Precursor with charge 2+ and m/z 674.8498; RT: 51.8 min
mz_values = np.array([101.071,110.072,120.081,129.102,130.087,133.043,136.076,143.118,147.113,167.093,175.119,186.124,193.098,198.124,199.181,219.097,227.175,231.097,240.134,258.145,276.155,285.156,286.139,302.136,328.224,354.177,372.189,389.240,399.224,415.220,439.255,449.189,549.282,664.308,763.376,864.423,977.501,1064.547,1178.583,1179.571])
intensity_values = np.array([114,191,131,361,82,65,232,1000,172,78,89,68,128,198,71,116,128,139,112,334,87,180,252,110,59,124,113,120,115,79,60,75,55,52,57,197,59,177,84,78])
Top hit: [Carbamidomethyl]-INSITVDNC[Carbamidomethyl]KK (85%)
PTMs: carbamidomethylation on the N-terminus and carbamidomethylation on C9
Formula: C55H97N17O20S
Error: +2.5 ppm
Matched intensity: 47%
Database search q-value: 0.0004
Source protein: Adenylyl cyclase-associated protein 1 (CAP1, Q01518)
Species: Homo sapiens
Neutral mass: 1347.685 Da
Order not fixed by the main ion series: N8-K10
Peak identities:
- y1, 147.11
- y4, 549.28
- y5, 664.31
- y6, 763.38
- y7, 864.42
- y8, 977.50
- y9, 1064.55
- y10, 1178.58
- b2, 285.16
- b3, 372.19
- y1-H2O, 129.10
- y1-NH3, 130.09
- b3-H2O, 354.18
- a1, 143.12
- imm(C(cam)), 133.04

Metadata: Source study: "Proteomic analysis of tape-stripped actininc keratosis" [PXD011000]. The sample comes from Homo sapiens. Tape-stripped stratum corneum; RapiGest extraction with sonication and heating, TCEP reduction, iodoacetamide alkylation, trypsin digestion, Oasis HLB desalting; label-free LC-MS/MS on Q Exactive. Sample conditions: material: skin stratum corneum (tape strip); clinical group: actinic keratosis lesion. Proteolytic enzyme: trypsin. Fragmentation was carried out by HCD, with Q Exactive as the instrument.